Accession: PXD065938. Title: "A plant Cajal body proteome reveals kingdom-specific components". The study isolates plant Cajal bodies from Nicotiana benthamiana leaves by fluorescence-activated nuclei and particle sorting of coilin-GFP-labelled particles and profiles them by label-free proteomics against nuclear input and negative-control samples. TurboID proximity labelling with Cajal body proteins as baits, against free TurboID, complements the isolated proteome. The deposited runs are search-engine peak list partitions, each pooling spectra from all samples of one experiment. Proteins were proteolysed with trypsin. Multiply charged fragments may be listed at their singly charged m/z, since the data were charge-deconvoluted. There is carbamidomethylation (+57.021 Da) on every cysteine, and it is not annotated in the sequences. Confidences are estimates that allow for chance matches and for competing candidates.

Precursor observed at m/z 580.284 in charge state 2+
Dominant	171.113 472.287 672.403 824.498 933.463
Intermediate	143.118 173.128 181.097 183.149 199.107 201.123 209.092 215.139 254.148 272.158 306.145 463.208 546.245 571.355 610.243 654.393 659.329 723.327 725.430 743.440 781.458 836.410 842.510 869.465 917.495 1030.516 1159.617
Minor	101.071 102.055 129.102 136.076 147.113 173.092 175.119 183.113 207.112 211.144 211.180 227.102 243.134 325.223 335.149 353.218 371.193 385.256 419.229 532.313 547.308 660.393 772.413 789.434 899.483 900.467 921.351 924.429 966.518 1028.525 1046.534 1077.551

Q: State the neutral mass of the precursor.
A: 1158.553 Da, from (m/z − 1.00728) × 2.

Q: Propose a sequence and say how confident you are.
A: EPPLLM[Oxidation]QCR
Confidence: high, 99%

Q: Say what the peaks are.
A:
* 175.119 = y1
* 335.149 = y2
* 463.208 = y3
* 610.243 = y4
* 723.327 = y5
* 836.410 = y6
* 933.463 = y7
* 1030.516 = y8
* 227.102 = b2
* 546.245 = y4-CH4SO
* 659.329 = y5-CH4SO
* 772.413 = y6-CH4SO
* 869.465 = y7-CH4SO
* 966.518 = y8-CH4SO
* 209.092 = b2-H2O
* 306.145 = b3-H2O
* 419.229 = b4-H2O
* 532.313 = b5-H2O
* 102.055 = a1
* 199.107 = a2
* 101.071 = immonium Q

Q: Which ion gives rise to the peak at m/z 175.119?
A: m/z 175.119 = y1; the last residue (R), charge 1+.

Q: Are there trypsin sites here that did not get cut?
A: None.